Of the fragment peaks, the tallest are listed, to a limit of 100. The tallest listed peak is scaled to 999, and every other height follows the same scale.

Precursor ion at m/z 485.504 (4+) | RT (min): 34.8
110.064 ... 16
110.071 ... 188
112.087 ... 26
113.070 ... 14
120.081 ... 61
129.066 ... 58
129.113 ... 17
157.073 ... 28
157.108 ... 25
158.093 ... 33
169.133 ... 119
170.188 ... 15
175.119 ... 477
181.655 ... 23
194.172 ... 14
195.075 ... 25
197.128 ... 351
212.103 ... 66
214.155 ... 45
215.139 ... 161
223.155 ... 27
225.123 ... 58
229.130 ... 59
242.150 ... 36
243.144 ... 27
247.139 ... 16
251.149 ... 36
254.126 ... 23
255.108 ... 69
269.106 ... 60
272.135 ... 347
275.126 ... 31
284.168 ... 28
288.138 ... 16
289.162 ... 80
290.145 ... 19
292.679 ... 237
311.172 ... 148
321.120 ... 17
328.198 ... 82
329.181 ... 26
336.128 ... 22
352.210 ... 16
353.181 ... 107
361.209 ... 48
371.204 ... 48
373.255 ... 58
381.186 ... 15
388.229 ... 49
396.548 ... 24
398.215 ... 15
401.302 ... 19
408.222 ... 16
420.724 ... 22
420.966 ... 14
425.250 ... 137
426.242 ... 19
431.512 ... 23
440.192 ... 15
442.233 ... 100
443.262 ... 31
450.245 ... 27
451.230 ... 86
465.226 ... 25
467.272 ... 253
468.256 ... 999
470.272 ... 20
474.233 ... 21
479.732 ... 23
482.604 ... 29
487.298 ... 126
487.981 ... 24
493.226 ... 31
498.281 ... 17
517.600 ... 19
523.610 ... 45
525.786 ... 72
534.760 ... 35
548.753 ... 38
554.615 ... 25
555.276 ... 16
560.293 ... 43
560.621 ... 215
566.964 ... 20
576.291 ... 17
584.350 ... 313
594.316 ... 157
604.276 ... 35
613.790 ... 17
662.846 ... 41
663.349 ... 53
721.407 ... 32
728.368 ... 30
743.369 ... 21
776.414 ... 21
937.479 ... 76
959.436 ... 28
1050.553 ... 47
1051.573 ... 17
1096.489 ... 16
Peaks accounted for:
ion	m/z
Imm-H	110.071
Imm-R-NH3	112.087
Imm-R	129.113
y1-H2O	157.108
y1-NH3	158.093
y1	175.119
a2	215.139
b2-H2O	225.123
y5-NH3^2	284.168
y5^2	292.679
int PNV	311.172
b3-H2O	353.181
y6^2	361.209
y3	373.255
y10^3	396.548
y11^3	442.233
y4-NH3	470.272
y4	487.298
y13^3	523.610
y9^2	525.786
y5	584.350
y10^2	594.316
y11^2	662.846
y11^2+i	663.349
y6	721.407
y12^2	728.368
y8	937.479
Putative peptide: EIQIMHHLSEHPNVVR
Confidence: near certain, 99%
Elemental formula: C84H135N27O24S | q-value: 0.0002

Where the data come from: The sample analysed here came from Arabidopsis thaliana. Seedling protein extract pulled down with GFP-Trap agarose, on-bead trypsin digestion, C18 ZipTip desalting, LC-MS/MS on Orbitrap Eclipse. The sample: material: seedlings; time: 1 week old; genotype: gyf-1 complemented with pGYF1-GYF1-GFP; treatment: GFP-Trap pull-down; extract: GFP-Trap immunoprecipitate, on-bead digest. Protease used: trypsin. The instrument was Orbitrap Eclipse, and the fragmentation method was HCD.